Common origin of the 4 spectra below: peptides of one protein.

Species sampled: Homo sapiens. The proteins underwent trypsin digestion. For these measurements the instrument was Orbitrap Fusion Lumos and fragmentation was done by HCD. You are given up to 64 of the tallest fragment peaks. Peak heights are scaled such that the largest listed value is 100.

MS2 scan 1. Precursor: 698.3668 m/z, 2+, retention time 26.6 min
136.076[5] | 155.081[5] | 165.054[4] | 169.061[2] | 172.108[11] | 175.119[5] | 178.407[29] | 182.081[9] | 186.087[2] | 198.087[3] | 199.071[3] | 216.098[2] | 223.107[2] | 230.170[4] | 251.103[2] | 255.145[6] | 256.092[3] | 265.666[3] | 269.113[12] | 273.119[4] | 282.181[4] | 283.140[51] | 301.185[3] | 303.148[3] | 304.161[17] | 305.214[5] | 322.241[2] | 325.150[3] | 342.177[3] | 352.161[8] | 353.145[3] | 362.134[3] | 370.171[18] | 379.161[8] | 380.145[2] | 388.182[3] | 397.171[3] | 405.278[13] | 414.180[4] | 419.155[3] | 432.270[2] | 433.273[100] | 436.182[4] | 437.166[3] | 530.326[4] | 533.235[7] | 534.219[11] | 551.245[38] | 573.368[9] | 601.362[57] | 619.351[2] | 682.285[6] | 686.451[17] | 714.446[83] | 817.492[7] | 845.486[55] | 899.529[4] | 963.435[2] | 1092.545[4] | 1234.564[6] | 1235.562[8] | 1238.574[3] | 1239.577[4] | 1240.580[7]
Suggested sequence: [TMTpro]-QPAIMPGQSY
Est. probability: 99%
Peak assignments: imm Y 136.076, int PG 155.081, y1 182.081, int GQ 186.087, int QS-H2O 198.087, int QS 216.098, y2-H2O 251.103, y2 269.113, int GQS 273.119, int PAI 282.181, int PGQ 283.140, intact tag 305.214, int PGQS 370.171, y3-H2O 379.161, y3-NH3 380.145, y3 397.171, a1 405.278, int MPGQ 414.180, b1 433.273, y4-H2O 436.182, y4-NH3 437.166, b2 530.326, y5-H2O 533.235, y5-NH3 534.219, y5 551.245, a3 573.368, b3 601.362, y6 682.285, a4 686.451, b4 714.446, a5 817.492, b5 845.486

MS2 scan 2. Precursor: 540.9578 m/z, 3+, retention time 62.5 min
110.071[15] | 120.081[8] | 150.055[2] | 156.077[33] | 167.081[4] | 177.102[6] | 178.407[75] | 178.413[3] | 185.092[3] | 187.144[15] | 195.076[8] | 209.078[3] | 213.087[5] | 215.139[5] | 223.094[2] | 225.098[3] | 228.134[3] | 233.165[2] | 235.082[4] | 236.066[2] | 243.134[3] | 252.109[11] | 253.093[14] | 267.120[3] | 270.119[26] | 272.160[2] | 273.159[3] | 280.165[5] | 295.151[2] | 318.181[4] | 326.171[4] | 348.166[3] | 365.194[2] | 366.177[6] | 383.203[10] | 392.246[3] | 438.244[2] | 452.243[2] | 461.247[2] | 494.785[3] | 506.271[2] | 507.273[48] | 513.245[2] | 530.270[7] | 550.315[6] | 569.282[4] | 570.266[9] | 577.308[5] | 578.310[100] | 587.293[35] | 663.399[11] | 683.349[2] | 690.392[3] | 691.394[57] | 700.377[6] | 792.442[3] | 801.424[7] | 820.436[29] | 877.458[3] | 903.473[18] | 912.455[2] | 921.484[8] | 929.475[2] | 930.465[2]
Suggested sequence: [TMTpro]-SDALETLGFLNH
Est. probability: 99%
Peak assignments: imm H 110.071, imm F 120.081, y1 156.077, int TL-CO 187.144, int TL 215.139, int LN 228.134, int LE 243.134, y2-H2O 252.109, y2-NH3 253.093, y2 270.119, int TLG 272.160, int LGF 318.181, y3-H2O 365.194, y3-NH3 366.177, y3 383.203, b1 392.246, b2 507.273, y4-NH3 513.245, y4 530.270, a3 550.315, y5-NH3 570.266, b3 578.310, y5 587.293, a4 663.399, y6-NH3 683.349, b4 691.394, y6 700.377, a5 792.442, y7 801.424, b5 820.436, b6-H2O 903.473, y8-H2O 912.455, b6 921.484, y8 930.465

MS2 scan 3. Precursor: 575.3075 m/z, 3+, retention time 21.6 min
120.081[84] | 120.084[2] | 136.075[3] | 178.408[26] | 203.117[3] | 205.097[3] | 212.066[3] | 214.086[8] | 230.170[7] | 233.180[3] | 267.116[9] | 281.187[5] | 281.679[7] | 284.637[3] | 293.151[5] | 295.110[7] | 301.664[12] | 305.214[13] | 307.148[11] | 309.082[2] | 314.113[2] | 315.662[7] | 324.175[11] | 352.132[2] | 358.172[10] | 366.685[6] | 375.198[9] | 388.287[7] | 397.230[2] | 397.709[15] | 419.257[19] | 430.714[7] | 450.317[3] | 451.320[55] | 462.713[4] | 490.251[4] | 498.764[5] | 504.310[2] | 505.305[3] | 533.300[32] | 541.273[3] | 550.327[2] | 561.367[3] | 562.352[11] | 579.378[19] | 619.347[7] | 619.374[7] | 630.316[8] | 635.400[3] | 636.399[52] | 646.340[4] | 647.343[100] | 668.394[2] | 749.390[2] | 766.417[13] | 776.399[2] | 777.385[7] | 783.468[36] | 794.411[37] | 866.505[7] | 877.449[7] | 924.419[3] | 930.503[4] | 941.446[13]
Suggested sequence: [TMTpro]-NNNFM[Oxidation]FGQK[TMTpro]
Est. probability: 99%
Peak assignments: imm F 120.081, int FG 205.097, int FM[Oxidation]-CO 267.116, y2-NH3 2+ 281.679, int FM[Oxidation] 295.110, intact tag 305.214, int M[Oxidation]FG 352.132, b1 419.257, y1 451.320, a2 505.305, b2 533.300, y2-H2O 561.367, y2-NH3 562.352, y2 579.378, a3 619.347, y3-NH3 619.374, b3-NH3 630.316, y3 636.399, b3 647.343, a4 766.417, b4-H2O 776.399, b4-NH3 777.385, y4 783.468, b4 794.411, y5-CH4SO 866.505, b5-CH4SO 877.449, b5-NH3 924.419, y5 930.503, b5 941.446

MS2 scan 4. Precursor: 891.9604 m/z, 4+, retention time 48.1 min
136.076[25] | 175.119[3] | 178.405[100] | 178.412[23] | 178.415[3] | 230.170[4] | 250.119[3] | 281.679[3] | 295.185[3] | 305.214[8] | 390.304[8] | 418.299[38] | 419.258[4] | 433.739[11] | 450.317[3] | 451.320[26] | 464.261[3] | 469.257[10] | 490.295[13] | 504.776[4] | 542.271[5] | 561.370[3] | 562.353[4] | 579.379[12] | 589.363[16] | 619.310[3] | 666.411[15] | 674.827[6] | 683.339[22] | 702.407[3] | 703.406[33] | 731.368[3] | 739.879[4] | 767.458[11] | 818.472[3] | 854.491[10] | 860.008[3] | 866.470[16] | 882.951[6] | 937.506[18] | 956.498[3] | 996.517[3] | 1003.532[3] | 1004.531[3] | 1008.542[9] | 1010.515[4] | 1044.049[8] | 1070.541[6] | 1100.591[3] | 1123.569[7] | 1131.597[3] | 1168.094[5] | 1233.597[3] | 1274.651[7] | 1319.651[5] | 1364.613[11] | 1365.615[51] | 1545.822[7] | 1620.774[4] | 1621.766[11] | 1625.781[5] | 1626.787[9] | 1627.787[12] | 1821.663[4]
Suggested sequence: [TMTpro]-NAVNYAADNQIYIAGHPAFVNYSTSQK[TMTpro]
Est. probability: 90%
Peak assignments: imm Y 136.076, y2-NH3 2+ 281.679, intact tag 305.214, b1 419.258, y1 451.320, b2 490.295, a3 561.370, y2-NH3 562.353, y2 579.379, b3 589.363, y3 666.411, b4 703.406, y4 767.458, y5 854.491, b5 866.470, b6 937.506, b7 1008.542, b16 2+ 1010.515, y16 2+ 1044.049, y17 2+ 1100.591, b8 1123.569, y7 1131.597, b19 2+ 1168.094, b21 2+ 1274.651, y11 1545.822

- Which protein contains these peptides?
  Heterogeneous nuclear ribonucleoprotein L (HNRNPL, P14866).

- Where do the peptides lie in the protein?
  NAVNYAADNQIYIAGHPAFVNYSTSQK (152-178), NNNFMFGQK (440-448), QPAIMPGQSY (456-465), SDALETLGFLNH (553-564).

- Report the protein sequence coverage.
  In residues: 58 of 589, or 10%.